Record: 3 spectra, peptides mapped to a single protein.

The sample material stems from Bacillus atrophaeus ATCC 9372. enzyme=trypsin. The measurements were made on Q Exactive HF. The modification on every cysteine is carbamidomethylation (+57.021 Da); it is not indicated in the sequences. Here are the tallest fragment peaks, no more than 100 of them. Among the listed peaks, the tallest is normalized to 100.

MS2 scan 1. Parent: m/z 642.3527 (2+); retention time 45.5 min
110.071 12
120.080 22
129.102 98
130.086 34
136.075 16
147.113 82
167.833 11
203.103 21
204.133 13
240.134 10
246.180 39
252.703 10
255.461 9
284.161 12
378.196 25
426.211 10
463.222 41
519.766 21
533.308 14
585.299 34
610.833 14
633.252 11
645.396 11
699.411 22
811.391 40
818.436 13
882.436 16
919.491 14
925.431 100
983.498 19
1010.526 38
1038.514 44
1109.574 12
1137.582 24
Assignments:
b8 925.431
y1-H2O 129.102
y1 147.113
b9 1038.514
b8(2+) 463.222
b7 811.391
y2 246.180
a9 1010.526
b5 585.299
y1-NH3 130.086
b10 1137.582
y6 699.411
b9(2+) 519.766
Sequences that fit:
  GRLEEPENIVK (0.99)

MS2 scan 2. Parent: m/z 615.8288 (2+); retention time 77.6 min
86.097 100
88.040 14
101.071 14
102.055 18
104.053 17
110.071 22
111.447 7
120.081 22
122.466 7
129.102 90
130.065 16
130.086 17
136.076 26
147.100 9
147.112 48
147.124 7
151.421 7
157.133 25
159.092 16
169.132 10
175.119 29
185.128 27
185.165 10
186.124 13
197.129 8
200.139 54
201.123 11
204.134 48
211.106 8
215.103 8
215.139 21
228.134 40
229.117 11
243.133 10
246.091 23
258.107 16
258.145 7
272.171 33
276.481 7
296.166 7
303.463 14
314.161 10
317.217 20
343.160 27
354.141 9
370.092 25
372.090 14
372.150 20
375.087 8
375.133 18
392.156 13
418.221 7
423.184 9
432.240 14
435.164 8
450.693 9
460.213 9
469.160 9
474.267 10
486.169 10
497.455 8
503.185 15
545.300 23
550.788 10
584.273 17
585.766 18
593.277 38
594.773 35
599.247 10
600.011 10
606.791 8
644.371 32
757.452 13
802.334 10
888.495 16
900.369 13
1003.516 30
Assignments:
imm L/I 86.097
y1-H2O 129.102
a2 200.139
y1 147.112
b2 228.134
y6 644.371
y9 1003.516
b3 343.160
y5 545.300
imm M 104.053
y1-NH3 130.086
y8 888.495
imm D 88.040
y7 757.452
y4 474.267
b2-NH3 211.106
Sequences that fit:
  NLDMIVANNVK (0.99)

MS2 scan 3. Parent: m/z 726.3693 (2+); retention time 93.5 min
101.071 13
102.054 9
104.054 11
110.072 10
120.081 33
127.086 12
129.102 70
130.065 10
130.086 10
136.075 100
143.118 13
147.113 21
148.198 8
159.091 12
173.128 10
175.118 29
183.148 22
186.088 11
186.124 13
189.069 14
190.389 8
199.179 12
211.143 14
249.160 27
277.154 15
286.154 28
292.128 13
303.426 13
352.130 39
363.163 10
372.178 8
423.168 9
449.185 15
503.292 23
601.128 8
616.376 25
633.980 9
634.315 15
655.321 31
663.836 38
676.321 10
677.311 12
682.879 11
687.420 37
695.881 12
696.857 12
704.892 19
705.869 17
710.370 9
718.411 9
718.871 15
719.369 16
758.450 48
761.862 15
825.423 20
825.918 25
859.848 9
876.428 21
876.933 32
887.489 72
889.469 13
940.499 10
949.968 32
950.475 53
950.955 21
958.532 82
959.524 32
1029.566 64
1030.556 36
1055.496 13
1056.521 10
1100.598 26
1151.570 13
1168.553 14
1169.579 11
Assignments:
imm Y 136.075
y10 958.532
y9 887.489
y11 1029.566
y8 758.450
b3 352.130
y7 687.420
y1 175.118
y3-NH3 286.154
y12 1100.598
y6 616.376
y5 503.292
b2 189.069
int. GYA 292.128
imm M 104.054
int. GYAA 363.163
b4 423.168
imm E 102.054
Sequences that fit:
  MGYAAAEAAISLGAR (0.99)

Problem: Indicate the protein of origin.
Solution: Coenzyme A biosynthesis bifunctional protein CoaBC (coaBC, A0ABN3Z8F5).

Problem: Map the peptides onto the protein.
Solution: GRLEEPENIVK (163-173), MGYAAAEAAISLGAR (217-231), NLDMIVANNVK (344-354).

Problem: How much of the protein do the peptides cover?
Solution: The coverage comes to 37 of 406 residues, or 9%.